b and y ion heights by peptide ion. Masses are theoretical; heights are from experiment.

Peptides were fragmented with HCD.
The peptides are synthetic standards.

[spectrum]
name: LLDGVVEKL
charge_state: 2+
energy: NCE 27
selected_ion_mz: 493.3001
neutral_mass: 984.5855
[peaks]
759.42 [100] (y7)
227.18 [30] (b2)
872.51 [22] (y8)
644.40 [17] (y6)
488.31 [14] (y4)
260.20 [12] (y2)
132.10 [9] (y1)
389.24 [9] (y3)
342.20 [5] (b3)
854.50 [4] (b8)
436.76 [3] (y8^2)
498.29 [3] (b5)
587.38 [3] (y5)
726.40 [3] (b7)
399.22 [2] (b4)
597.36 [2] (b6)

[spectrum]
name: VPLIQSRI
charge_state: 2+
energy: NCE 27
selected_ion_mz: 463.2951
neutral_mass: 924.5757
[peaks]
413.76 [100] (y7^2)
616.38 [31] (y5)
729.46 [27] (y6)
503.29 [19] (y4)
826.51 [15] (y7)
197.13 [11] (b2)
310.21 [5] (b3)
375.24 [5] (y3)
132.10 [2] (y1)
423.30 [2] (b4)

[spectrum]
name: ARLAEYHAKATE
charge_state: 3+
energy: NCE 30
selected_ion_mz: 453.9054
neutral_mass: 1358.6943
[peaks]
541.31 [100] (b5)
148.06 [61] (y1)
704.37 [60] (b6)
448.24 [56] (y4)
519.28 [50] (y5)
421.22 [44] (b7^2)
556.30 [43] (b10^2)
328.67 [41] (y6^2)
520.79 [31] (b9^2)
606.83 [29] (b11^2)
410.20 [27] (y7^2)
456.74 [26] (b8^2)
249.11 [21] (y2)
412.27 [16] (b4)
656.34 [15] (y6)
841.43 [9] (b7)
912.47 [9] (b8)
341.23 [5] (b3)
228.15 [4] (b2)
566.79 [3] (y10^2)
320.15 [2] (y3)

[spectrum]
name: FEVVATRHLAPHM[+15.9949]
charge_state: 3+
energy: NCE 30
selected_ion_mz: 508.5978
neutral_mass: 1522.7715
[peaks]
624.34 [100] (y11^2)
277.12 [84] (b2)
574.80 [57] (y10^2)
400.16 [54] (y3)
525.27 [33] (y9^2)
688.86 [31] (y12^2)
376.19 [16] (b3)
303.11 [14] (y2)
166.05 [11] (y1)
471.20 [9] (y4)
489.75 [6] (y8^2)
562.81 [5] (b10^2)
470.75 [3] (b8^2)
1049.53 [3] (y9)
475.26 [2] (b4)
584.29 [2] (y5)

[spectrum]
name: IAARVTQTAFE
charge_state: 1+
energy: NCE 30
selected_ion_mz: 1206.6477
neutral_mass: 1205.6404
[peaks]
1059.59 [100] (b10)
412.27 [70] (b4)
612.38 [25] (b6)
740.44 [25] (b7)
912.53 [25] (b9)
595.27 [23] (y5)
511.34 [21] (b5)
185.13 [17] (b2)

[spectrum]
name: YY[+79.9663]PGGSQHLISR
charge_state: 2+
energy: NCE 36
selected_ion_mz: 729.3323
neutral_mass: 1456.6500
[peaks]
526.29 [100] (y10^2)
1051.56 [90] (y10)
954.51 [30] (y9)
407.10 [27] (b2)
625.38 [27] (y5)
477.76 [26] (y9^2)
262.15 [19] (y2)
375.24 [17] (y3)
488.32 [11] (y4)
897.49 [11] (y8)
175.12 [10] (y1)
753.44 [5] (y6)
647.80 [4] (y11^2)
840.47 [4] (y7)
449.25 [3] (y8^2)

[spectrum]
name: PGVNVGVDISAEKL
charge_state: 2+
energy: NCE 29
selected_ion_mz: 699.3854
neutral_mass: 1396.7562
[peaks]
931.51 [100] (y9)
368.19 [61] (b4)
467.26 [58] (b5)
155.08 [56] (b2)
260.20 [48] (y2)
254.15 [47] (b3)
1144.62 [40] (y11)
547.31 [31] (y5)
738.38 [27] (b8)
1138.57 [27] (b12)
775.42 [25] (y7)
660.39 [23] (y6)
1030.58 [23] (y10)
1300.71 [18] (y13)
623.35 [16] (b7)
389.24 [13] (y3)
460.28 [13] (y4)
851.46 [12] (b9)
874.49 [11] (y8)
524.28 [9] (b6)
1243.69 [9] (y12)
938.49 [6] (b10)
1009.53 [6] (b11)
132.10 [4] (y1)
1266.67 [2] (b13)

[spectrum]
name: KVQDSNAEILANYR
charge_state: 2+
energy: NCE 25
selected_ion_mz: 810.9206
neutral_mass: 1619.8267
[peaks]
471.26 [100] (b4)
1150.59 [90] (y10)
636.35 [85] (y5)
523.26 [72] (y4)
749.43 [62] (y6)
878.47 [62] (y7)
697.34 [56] (y12^2)
1265.61 [51] (y11)
949.51 [44] (y8)
452.23 [38] (y3)
228.17 [36] (b2)
356.23 [33] (b3)
1063.55 [33] (y9)
746.87 [28] (y13^2)
985.49 [28] (b9)
1393.67 [28] (y12)
872.41 [26] (b8)
175.12 [21] (y1)
743.37 [21] (b7)
1098.58 [18] (b10)
338.18 [15] (y2)
558.29 [15] (b5)
672.33 [15] (b6)
1169.62 [13] (b11)
1283.66 [3] (b12)

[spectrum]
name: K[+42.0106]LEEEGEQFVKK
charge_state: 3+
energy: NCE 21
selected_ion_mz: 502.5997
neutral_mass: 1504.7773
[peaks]
611.80 [100] (y10^2)
668.34 [33] (y11^2)
284.20 [15] (b2)
418.24 [15] (y7^2)
547.28 [10] (y9^2)
147.11 [9] (y1)
482.76 [9] (y8^2)
521.34 [9] (y4)
325.21 [7] (y5^2)
649.40 [7] (y5)
671.32 [7] (b5)
542.28 [5] (b4)
728.35 [5] (b6)
413.24 [4] (b3)
275.21 [3] (y2)
336.17 [3] (b5^2)
374.28 [3] (y3)
429.20 [3] (b7^2)
857.39 [3] (b7)
985.45 [3] (b8)
566.76 [1] (b9^2)
680.34 [1] (b11^2)
835.47 [1] (y7)
1231.58 [1] (b10)

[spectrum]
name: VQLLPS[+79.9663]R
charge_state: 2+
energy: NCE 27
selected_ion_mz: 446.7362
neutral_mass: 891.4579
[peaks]
228.13 [100] (b2)
665.34 [27] (y5)
439.17 [8] (y3)
175.12 [7] (y1)
552.25 [7] (y4)
397.20 [2] (y6^2)
342.12 [1] (y2)

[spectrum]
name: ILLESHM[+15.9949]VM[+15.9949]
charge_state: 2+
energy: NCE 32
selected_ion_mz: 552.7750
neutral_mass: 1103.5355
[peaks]
227.18 [100] (b2)
878.37 [86] (y7)
636.25 [41] (y5)
765.29 [41] (y6)
166.05 [26] (y1)
549.22 [21] (y4)
991.46 [21] (y8)
412.16 [16] (y3)
439.69 [8] (y7^2)
840.43 [7] (b7)
340.26 [6] (b3)
265.12 [5] (y2)
496.23 [4] (y8^2)
939.50 [3] (b8)
693.39 [2] (b6)

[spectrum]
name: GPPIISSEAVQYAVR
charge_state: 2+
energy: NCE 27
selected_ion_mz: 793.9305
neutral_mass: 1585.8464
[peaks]
1109.56 [100] (y10)
252.13 [59] (b3)
365.22 [58] (b4)
478.30 [53] (b5)
1222.64 [53] (y11)
155.08 [52] (b2)
1432.78 [51] (y13)
1022.53 [32] (y9)
806.45 [23] (y7)
636.35 [17] (y5)
935.49 [16] (y8)
735.41 [14] (y6)
765.42 [14] (y14^2)
508.29 [12] (y4)
565.33 [12] (b6)
1335.73 [12] (y12)
175.12 [9] (y1)
345.22 [9] (y3)
716.89 [7] (y13^2)
274.19 [5] (y2)
781.41 [4] (b8)
852.45 [4] (b9)
652.37 [3] (b7)
951.51 [3] (b10)
1079.57 [2] (b11)

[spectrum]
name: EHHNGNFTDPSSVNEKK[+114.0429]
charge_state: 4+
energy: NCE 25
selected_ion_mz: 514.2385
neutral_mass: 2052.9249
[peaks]
632.34 [100] (y4)
501.76 [90] (y8^2)
526.71 [90] (b9^2)
518.21 [31] (b4)
662.27 [29] (b12^2)
1052.42 [27] (b9)
418.68 [25] (b7^2)
559.28 [24] (y9^2)
818.44 [24] (y6)
618.76 [22] (b11^2)
469.20 [19] (b8^2)
518.29 [18] (y3)
575.23 [16] (b5)
731.40 [15] (y5)
689.28 [14] (b6)
334.85 [11] (y8^3)
389.25 [11] (y2)
345.14 [10] (b6^2)
366.21 [10] (y5^2)
261.16 [8] (y1)
316.67 [8] (y4^2)
683.34 [8] (y11^2)
905.47 [8] (y7)
267.11 [6] (b2)
404.17 [6] (b3)
409.72 [6] (y6^2)
836.34 [6] (b7)
711.81 [4] (b13^2)
937.39 [4] (b8)
1002.52 [4] (y8)
288.12 [3] (b5^2)
453.24 [3] (y7^2)